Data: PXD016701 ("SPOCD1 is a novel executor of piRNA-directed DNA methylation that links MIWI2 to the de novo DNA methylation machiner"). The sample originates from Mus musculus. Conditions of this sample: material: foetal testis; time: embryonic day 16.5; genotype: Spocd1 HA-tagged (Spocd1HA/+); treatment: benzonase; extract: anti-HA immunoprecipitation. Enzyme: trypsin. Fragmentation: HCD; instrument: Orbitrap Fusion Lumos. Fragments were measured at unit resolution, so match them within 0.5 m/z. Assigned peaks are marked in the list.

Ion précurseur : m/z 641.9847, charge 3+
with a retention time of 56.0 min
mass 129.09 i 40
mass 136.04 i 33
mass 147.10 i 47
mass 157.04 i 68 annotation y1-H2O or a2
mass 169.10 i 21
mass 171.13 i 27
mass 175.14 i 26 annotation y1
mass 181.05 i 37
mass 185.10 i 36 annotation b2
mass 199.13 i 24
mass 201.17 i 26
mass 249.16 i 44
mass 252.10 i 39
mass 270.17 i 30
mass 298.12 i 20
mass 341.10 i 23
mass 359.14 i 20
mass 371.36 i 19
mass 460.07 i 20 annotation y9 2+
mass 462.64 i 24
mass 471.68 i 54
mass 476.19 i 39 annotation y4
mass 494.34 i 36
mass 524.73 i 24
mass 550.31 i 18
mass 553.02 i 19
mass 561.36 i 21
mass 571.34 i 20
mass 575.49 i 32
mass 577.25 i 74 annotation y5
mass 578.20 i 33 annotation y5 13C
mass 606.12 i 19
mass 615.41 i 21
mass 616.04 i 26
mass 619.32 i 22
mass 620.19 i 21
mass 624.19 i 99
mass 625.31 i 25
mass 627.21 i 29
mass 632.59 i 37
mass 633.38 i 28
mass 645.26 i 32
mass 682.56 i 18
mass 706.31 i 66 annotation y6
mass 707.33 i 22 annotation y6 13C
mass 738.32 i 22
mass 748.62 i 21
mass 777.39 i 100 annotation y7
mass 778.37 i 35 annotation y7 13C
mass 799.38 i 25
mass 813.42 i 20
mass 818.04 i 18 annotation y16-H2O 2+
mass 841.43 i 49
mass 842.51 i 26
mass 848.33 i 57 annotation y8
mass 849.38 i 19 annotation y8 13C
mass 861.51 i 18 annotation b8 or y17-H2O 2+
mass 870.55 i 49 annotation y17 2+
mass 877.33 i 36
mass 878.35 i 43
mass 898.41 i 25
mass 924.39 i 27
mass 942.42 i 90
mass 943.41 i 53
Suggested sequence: ALSEKFQGSGAAAETTEAR [0.99]
Chemical formula: C80H130N24O31
Precursor error: -0.6 ppm
Bond coverage: 8 of 18
From protein: Histone-lysine N-methyltransferase SETD1A (Setd1a, E9PYH6)
Protein positions: 199-217
Organism: Mus musculus
Residues whose order the peaks leave open: A1-L2, S3-G10, T16-A18